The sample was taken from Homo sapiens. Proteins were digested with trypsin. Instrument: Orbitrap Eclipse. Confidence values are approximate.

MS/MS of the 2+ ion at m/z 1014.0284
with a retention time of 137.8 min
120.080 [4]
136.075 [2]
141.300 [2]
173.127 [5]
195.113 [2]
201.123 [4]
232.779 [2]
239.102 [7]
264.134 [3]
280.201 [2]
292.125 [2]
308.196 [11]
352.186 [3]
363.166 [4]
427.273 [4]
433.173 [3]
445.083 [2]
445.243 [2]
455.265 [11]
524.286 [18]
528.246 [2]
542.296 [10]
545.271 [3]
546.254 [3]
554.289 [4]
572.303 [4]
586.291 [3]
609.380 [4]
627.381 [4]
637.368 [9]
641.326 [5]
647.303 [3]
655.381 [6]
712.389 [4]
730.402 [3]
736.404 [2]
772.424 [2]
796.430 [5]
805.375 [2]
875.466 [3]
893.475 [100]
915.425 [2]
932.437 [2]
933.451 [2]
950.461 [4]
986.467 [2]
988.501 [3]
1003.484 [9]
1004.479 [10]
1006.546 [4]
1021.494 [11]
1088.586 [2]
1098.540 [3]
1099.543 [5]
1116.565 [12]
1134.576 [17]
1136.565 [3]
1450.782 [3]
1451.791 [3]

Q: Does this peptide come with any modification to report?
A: None.

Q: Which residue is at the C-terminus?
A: Tyrosine (Y).

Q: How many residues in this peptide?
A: Number of residues: 19.

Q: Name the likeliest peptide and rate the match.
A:
1) QYASLTGTQALPPLFSLGY 99%

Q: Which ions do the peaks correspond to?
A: 893.475: y8 | 1134.576: b11 | 1116.565: b11-H2O | 455.265: internal PPLF | 1021.494: b10 | 308.196: internal LPP | 1004.479: b10-H2O M+1 | 542.296: internal PPLFS | 1003.484: b10-H2O | 239.102: y2 | 655.381: internal PPLFSL | 173.127: internal SL-CO | 796.430: y7 | 950.461: b9 | 201.123: internal SL | 363.166: b3 | 120.080: immonium F | 433.173: b4-NH3 | 647.303: b6-NH3 | 545.271: b5-H2O | 875.466: y8-H2O | 586.291: y5 | 352.186: y3 | 546.254: b5-NH3 | 264.134: a2 | 292.125: b2 | 805.375: b8-NH3 | 932.437: b9-H2O | 445.243: internal PLFS | 136.075: immonium Y | 195.113: internal PP

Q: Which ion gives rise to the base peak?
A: It is y8 at m/z 893.475: the last 8 residues (PPLFSLGY), charge 1+.

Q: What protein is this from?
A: Neutral alpha-glucosidase AB (GANAB, Q14697), residues 378 to 396.